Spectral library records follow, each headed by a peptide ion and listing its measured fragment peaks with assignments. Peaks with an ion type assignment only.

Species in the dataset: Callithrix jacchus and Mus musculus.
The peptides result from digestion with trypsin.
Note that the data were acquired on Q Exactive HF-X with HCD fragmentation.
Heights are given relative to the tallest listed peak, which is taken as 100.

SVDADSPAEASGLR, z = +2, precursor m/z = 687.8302
* Mz 102.0554 Int 18 = imm(E)
* Mz 159.1129 Int 77 = a_2
* Mz 175.1190 Int 56 = y_1
* Mz 187.1080 Int 37 = b_2
* Mz 216.0981 Int 60 = int ASG
* Mz 288.2027 Int 100 = y_2
* Mz 302.1341 Int 24 = b_3
* Mz 800.4262 Int 56 = y_8
* Mz 887.4603 Int 28 = y_9
* Mz 1002.4753 Int 18 = y_10
* Mz 1188.5457 Int 20 = y_12
How sure: 0.99

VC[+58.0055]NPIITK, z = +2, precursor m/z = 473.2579
* Mz 70.0655 Int 5 = imm(P)
* Mz 72.0812 Int 100 = imm(V)
* Mz 84.0809 Int 3 = imm(K-NH3)
* Mz 86.0968 Int 31 = imm(L/I)
* Mz 87.0556 Int 11 = imm(N)
* Mz 129.1020 Int 3 = y_1-H2O
* Mz 130.0859 Int 2 = y_1-NH3
* Mz 147.1124 Int 6 = y_1
* Mz 183.1481 Int 4 = int PI-CO
* Mz 211.1439 Int 5 = int PI
* Mz 212.1024 Int 3 = int NP
* Mz 233.0949 Int 41 = a_2
* Mz 248.1611 Int 6 = y_2
* Mz 261.0894 Int 13 = b_2
* Mz 276.0625 Int 4 = int C[+58.0055]N
* Mz 324.2280 Int 4 = int PII
* Mz 325.1872 Int 6 = int NPI
* Mz 361.2438 Int 7 = y_3
* Mz 571.3819 Int 10 = y_5
* Mz 685.4228 Int 8 = y_6
How sure: 0.99